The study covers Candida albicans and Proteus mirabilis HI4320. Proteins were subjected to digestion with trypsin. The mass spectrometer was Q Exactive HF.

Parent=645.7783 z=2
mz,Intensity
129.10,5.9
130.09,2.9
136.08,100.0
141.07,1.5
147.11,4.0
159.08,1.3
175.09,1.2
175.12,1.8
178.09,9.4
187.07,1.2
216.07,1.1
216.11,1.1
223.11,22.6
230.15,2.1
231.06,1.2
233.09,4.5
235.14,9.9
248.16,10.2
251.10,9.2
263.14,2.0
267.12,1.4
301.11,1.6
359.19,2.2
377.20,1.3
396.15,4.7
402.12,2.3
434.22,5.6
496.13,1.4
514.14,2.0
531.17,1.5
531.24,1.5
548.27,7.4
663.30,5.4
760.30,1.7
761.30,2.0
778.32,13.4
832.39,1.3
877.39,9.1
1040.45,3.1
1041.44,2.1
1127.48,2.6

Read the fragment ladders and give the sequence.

Precursor: m/z 645.7783; charge: 2+; neutral mass: 1289.542 Da.

y series, C-terminal residue first, counted from water plus a proton (19.018):
y1 147.11: +128.09 = K
y2 248.16: +101.05 = T
y3 377.20: +129.04 = E
y4 434.22: +57.02 = G
y5 548.27: +114.05 = N
y6 663.30: +115.03 = D
y7 778.32: +115.02 = D
y8 877.39: +99.07 = V
y9 1040.45: +163.06 = Y
y10 1127.48: +87.03 = S
The whole peptide (MH+) lies 163.07 above the last y ion, matching Y

Answer: the peptide is YSYVDDNGETK, with calculated mass 1289.541 Da.

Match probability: 0.99
Ions assigned:
  147.11 y(1)
  248.16 y(2)
  377.20 y(3)
  434.22 y(4)
  548.27 y(5)
  663.30 y(6)
  778.32 y(7)
  877.39 y(8)
  1040.45 y(9)
  1127.48 y(10)
  251.10 b(2)
  129.10 y(1)-H2O
  130.09 y(1)-NH3
  230.15 y(2)-H2O
  359.19 y(3)-H2O
  531.24 y(5)-NH3
  761.30 y(7)-NH3
  233.09 b(2)-H2O
  396.15 b(3)-H2O
  223.11 a(2)
  159.08 internal-GE-CO
  187.07 internal-GE
  231.06 internal-DD
  235.14 internal-YV-CO
  263.14 internal-YV
  301.11 internal-NGE
  136.08 immonium Y